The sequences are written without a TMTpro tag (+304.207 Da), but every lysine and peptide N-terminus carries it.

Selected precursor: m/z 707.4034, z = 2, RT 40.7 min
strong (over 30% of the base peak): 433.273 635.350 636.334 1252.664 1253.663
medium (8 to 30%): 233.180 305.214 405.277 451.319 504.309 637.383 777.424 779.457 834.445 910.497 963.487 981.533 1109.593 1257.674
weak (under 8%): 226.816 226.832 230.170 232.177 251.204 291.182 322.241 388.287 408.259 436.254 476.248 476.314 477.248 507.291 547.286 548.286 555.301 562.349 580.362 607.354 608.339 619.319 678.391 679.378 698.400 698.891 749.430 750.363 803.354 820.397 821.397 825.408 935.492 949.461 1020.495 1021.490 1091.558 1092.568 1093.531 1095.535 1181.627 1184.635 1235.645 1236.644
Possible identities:
1. QAMAAGEK, 99%
Molecular formula: C48[13C]14H106N12[15N]4O18S
Mass error: -1.4 ppm
Share of listed intensity explained: 49%
Neutral mass: 1412.792 Da
Fragment annotation: 451.32 (y1 +K), 580.36 (y2 +E), 637.38 (y3 +G), 779.46 (y5 +AA), 910.50 (y6 +M), 981.53 (y7 +A), 433.27 (b1 +Q), 504.31 (b2 +A), 635.35 (b3 +M), 777.42 (b5 +AA), 834.45 (b6 +G), 963.49 (b7 +E), 562.35 (y2-H2O), 405.28 (a1), 476.31 (a2), 607.35 (a3), 749.43 (a5), 935.49 (a7), 698.40 (p-H2O²⁺), 698.89 (p-NH3²⁺), 305.21 (intact tag)

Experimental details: The proteins were cleaved with trypsin. Spectrometer: Orbitrap Fusion Lumos.